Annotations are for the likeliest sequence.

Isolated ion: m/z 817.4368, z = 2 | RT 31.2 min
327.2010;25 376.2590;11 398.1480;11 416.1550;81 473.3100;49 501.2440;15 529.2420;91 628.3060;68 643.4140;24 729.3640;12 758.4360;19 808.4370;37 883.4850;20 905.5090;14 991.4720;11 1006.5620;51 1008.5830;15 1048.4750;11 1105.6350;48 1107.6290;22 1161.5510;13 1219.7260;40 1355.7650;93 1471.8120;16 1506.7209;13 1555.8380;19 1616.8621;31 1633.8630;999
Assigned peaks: y3 +TKK = 376.26, y4 +P = 473.31, y6 +GL = 643.41, y7 +D = 758.44, y8 +F = 905.51, y9 +T = 1006.56, y10 +V = 1105.64, y12 +HL = 1355.77, b3 +YDH = 416.16, b4 +L = 529.24, b5 +V = 628.31, b6 +T = 729.36, b9 +FDG = 1048.48, b10 +L = 1161.55, b3-H2O = 398.15, a4 = 501.24, p-H2O^2+ = 808.44, p = 1633.86, int. PTK = 327.20
Peptide call: YDHLVTFDGLPTKK
ID confidence: 99%
Theoretical neutral mass: 1632.8512 Da | Share of listed intensity explained: 90% | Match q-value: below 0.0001 | Source protein: HAD-superfamily hydrolase, subfamily IA, variant 3 (Fjoh_0350, A5FN28) | Residues: 39-52 | Organism: Flavobacterium johnsoniae | Order not shown by the fragments: Y1-D2, T12-K14

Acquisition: The sample is from Flavobacterium johnsoniae. Peptides were generated by digestion with trypsin. The mass spectrometer was timsTOF Pro.